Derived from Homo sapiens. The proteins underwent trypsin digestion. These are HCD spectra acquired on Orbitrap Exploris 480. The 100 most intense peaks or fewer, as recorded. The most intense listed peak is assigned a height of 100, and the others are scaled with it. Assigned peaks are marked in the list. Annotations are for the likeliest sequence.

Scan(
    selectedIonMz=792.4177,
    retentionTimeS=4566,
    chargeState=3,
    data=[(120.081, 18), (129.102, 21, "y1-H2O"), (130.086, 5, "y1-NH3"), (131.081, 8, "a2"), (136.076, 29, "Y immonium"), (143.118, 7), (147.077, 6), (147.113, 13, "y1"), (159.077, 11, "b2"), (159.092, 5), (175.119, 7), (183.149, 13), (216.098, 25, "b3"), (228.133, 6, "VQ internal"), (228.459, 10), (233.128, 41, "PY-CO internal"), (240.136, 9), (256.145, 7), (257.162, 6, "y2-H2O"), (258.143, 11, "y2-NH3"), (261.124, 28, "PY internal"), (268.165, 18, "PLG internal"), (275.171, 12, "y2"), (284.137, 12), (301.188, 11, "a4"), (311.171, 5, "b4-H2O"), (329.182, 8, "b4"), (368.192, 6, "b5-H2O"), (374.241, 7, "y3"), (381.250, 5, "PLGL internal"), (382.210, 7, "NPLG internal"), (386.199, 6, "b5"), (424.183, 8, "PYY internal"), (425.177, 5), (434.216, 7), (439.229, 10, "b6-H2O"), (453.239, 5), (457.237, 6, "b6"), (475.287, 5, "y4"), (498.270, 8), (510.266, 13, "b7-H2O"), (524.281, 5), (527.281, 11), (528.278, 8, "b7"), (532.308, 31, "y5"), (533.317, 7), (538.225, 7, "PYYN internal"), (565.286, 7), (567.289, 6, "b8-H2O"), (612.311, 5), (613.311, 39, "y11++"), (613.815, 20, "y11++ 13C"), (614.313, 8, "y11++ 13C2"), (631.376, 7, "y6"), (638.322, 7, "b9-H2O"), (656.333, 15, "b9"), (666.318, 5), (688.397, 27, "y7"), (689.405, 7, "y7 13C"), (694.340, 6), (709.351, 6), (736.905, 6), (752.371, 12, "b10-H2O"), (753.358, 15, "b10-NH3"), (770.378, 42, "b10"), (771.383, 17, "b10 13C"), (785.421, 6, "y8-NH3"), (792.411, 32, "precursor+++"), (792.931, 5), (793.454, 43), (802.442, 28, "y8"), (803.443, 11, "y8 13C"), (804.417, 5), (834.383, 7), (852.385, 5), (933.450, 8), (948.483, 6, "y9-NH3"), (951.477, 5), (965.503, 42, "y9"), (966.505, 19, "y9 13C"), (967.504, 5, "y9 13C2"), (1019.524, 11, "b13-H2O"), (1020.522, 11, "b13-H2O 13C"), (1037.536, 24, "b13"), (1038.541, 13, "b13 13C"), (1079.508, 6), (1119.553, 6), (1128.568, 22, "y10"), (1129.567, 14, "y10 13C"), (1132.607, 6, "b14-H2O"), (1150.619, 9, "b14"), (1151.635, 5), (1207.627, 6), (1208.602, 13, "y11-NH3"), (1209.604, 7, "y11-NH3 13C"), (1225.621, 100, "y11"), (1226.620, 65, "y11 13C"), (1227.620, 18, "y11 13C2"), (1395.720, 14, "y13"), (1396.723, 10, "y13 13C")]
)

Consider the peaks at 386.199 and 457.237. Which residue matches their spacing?
Here the gap is 71.038, a match for alanine (A) with its residue mass of 71.037.

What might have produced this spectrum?
SAGLGAAGANPLGLPYYNGVGTVQK 0.99

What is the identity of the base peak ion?
Ion: y11. m/z: 1225.621. Corresponds to the last 11 residues (PYYNGVGTVQK), charge 1+.

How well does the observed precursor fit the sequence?
Error in ppm: +1.3 (calculated m/z 792.4166).